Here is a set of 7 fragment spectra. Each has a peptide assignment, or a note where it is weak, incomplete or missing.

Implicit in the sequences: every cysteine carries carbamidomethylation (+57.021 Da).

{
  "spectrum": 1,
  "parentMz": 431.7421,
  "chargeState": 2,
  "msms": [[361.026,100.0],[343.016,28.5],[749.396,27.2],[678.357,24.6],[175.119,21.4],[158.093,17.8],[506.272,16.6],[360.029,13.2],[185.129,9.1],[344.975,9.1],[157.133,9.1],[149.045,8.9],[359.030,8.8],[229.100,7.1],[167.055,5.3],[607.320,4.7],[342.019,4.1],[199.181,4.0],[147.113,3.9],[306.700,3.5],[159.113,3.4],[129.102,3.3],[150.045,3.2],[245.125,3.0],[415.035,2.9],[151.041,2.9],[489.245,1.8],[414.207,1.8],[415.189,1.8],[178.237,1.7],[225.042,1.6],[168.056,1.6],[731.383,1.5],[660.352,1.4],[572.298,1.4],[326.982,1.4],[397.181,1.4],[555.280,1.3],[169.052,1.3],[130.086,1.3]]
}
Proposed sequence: IAATPAYR
How sure: 95%
Could also be: none close
Modifications: none; Molecular formula: C39H63N11O11; Calculated monoisotopic mass: 861.4709 Da; Cleavages seen: 5 of 7; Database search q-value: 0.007; Residues whose order the peaks leave open: P5-Y7
Ions assigned:
mz,ion
157.133,a2
158.093,y1-NH3
175.119,y1
185.129,b2
245.125,y4-NH3++
489.245,y4-NH3
506.272,y4
607.320,y5
660.352,y6-H2O
678.357,y6
731.383,y7-H2O
749.396,y7

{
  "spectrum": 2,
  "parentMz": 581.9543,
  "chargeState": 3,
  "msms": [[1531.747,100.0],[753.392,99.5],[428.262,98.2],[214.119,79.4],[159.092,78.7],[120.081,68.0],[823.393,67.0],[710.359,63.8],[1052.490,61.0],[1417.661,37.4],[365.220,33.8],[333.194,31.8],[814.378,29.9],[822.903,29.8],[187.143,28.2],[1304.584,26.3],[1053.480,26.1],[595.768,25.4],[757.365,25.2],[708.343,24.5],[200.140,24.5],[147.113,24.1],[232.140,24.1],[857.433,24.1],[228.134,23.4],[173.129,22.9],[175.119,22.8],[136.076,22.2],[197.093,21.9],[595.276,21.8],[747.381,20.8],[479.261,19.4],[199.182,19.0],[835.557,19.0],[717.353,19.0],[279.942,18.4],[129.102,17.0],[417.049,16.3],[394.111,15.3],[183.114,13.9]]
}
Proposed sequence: VNLLDHSEQFNNWK
How sure: 99%
Could also be: none close
Modifications: none; Molecular formula: C78H114N22O24; Calculated monoisotopic mass: 1742.8376 Da; Cleavages seen: 9 of 13; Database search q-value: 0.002; Residues whose order the peaks leave open: S7-Q9, F10-N12
Ions assigned:
mz,ion
120.081,imm. F
129.102,y1-H2O
147.113,y1
159.092,imm. W
197.093,b2-NH3
214.119,b2
333.194,y2
479.261,LLDH internal
595.276,y9++
708.343,y5
757.365,y12-NH3++
814.378,y13-NH3++
822.903,y13++
1052.490,y8
1304.584,y10
1417.661,y11

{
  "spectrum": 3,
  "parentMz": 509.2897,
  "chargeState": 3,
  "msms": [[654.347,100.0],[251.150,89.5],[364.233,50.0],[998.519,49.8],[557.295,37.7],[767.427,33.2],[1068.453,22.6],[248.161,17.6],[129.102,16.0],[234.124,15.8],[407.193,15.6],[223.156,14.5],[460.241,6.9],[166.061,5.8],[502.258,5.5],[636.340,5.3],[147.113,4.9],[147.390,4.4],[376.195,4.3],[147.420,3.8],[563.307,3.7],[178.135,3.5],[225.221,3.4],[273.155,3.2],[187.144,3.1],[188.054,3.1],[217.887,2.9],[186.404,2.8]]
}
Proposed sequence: no reliable match

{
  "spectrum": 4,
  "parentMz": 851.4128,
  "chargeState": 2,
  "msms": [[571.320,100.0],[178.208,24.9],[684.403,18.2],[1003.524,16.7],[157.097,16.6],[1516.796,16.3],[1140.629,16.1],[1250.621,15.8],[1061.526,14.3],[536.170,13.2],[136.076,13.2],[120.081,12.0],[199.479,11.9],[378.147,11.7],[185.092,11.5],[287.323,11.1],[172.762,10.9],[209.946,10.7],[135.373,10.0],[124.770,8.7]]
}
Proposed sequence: no confident match

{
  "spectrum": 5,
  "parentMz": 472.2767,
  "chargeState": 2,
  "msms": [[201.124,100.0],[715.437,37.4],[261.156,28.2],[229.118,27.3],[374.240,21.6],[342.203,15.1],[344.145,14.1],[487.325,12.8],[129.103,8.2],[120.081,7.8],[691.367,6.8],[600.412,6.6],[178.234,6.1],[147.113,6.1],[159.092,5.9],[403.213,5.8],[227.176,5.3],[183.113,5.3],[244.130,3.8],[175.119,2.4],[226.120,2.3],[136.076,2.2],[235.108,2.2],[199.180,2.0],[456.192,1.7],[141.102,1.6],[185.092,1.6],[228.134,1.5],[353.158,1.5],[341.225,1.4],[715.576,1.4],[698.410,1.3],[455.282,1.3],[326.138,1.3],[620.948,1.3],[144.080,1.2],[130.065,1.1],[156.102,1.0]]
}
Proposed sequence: DLDLIINK
How sure: 95%
Could also be: none close
Modifications: none; Molecular formula: C42H74N10O14; Calculated monoisotopic mass: 942.5386 Da; Cleavages seen: 6 of 7; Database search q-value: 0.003; Residues whose order the peaks leave open: D1-L2
Ions assigned:
mz,ion
129.103,y1-H2O
147.113,y1
199.180,LI-CO internal
201.124,a2
227.176,LI internal
228.134,IN internal
229.118,b2
244.130,y2-NH3
261.156,y2
326.138,b3-H2O
342.203,LDL internal
344.145,b3
374.240,y3
487.325,y4
600.412,y5
698.410,y6-NH3
715.437,y6

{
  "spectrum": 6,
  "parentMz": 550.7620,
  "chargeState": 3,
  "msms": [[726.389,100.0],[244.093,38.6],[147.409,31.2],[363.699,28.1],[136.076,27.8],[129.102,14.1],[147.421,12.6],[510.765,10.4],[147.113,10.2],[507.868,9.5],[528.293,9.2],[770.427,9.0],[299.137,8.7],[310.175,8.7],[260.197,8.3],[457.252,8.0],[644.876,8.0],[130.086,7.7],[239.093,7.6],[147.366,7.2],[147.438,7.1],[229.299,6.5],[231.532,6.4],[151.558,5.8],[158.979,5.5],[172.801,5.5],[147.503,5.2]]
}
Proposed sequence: no peptide assigned

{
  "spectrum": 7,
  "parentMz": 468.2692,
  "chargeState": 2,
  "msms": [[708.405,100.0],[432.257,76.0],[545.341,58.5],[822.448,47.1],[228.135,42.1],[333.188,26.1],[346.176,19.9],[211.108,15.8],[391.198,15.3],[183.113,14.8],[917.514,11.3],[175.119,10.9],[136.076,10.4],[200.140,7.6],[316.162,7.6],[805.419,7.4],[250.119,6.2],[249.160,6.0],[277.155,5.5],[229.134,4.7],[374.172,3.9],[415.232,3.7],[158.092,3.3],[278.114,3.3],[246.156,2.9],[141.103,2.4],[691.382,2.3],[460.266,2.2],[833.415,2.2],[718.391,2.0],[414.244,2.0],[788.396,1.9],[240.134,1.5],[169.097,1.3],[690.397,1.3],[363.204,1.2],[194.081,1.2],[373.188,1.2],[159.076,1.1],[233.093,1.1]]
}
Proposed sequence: LNYLVSAR
How sure: 90%
Could also be: none close
Modifications: none; Molecular formula: C42H70N12O12; Calculated monoisotopic mass: 934.5236 Da; Cleavages seen: 7 of 7; Residues whose order the peaks leave open: none
Ions assigned:
mz,ion
136.076,imm. Y
158.092,y1-NH3
159.076,SA internal
175.119,y1
200.140,a2
211.108,b2-NH3
228.135,b2
246.156,y2
249.160,YL-CO internal
250.119,NY-CO internal
277.155,YL internal
278.114,NY internal
316.162,y3-NH3
333.188,y3
363.204,a3
373.188,b3-H2O
374.172,b3-NH3
391.198,b3
414.244,y4-H2O
415.232,y4-NH3
432.257,y4
545.341,y5
690.397,y6-H2O
691.382,y6-NH3
708.405,y6
805.419,y7-NH3
822.448,y7

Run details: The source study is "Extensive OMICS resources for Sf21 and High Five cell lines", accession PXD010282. Species in the dataset: Spodoptera frugiperda and Trichoplusia ni. The digestion used trypsin. The peak lists were processed by MaxQuant, which moves fragments of known charge to their 1+ m/z.